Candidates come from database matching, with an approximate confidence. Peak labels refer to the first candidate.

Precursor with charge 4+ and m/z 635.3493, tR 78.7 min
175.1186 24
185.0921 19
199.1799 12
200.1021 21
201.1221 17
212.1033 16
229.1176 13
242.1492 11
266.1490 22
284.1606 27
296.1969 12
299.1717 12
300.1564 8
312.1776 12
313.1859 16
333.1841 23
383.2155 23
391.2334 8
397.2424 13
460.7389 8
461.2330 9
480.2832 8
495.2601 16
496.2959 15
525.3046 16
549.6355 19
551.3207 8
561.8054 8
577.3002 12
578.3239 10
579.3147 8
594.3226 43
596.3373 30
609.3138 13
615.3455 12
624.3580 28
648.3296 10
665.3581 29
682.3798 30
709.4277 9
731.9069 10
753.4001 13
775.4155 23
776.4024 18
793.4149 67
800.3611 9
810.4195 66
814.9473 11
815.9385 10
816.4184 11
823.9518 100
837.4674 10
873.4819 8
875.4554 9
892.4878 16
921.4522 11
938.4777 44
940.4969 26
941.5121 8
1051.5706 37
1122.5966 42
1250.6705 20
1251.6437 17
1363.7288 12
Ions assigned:
175.12	y1 +R
312.18	y2 +H
383.22	y3 +A
496.30	y4 +L
624.36	y6 +GA
753.40	y7 +E
810.42	y8 +G
938.48	y9 +Q
1051.57	y10 +L
1122.60	y11 +A
561.81	y11++
1250.67	y12 +Q
1363.73	y13 +L
682.38	y13++
731.91	y14++ +V
775.42	y15++ +S
823.95	y16++ +P
549.64	y16+++
873.48	y17++ +V
212.10	b2 +NP
495.26	b5 +SPV
594.32	b6 +V
665.36	b7 +A
793.41	b8 +Q
892.49	b9 +V
921.45	y9-NH3
460.74	y9-H2O++
461.23	y9-NH3++
814.95	y16-H2O++
577.30	b6-NH3
648.33	b7-NH3
776.40	b8-NH3
875.46	b9-NH3
185.09	internal PS
200.10	internal AQ
242.15	internal LQ
266.15	internal SPV-H2O
284.16	internal SPV
296.20	internal PVV
299.17	internal VAQ
313.19	internal LQA
397.24	internal PSVL
480.28	internal PSPVV
525.30	internal PSVLQ
551.32	internal PSPVVA
596.34	internal PSVLQA
Shortlist:
1) NPSPVVAQVPSVLQALQGEGALAHR: 99%
Modified residues: none; Elemental formula: C111H184N34O34; Error: -1.3 ppm; Intensity explained: 82%; Backbone bonds with an ion: 20 of 24; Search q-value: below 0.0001; Protein match: Pyrroline-5-carboxylate reductase 3 (PYCR3, Q58D08); Species: Bos taurus

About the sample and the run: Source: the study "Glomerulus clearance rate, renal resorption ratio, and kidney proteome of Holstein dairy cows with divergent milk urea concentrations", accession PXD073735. Sample origin: Bos taurus. Sample details: strain: German Holstein; material: kidney cortex and medulla; medium: total mixed ration, 15% crude protein. Proteins were subjected to digestion with trypsin. Acquisition was done on Q Exactive HF.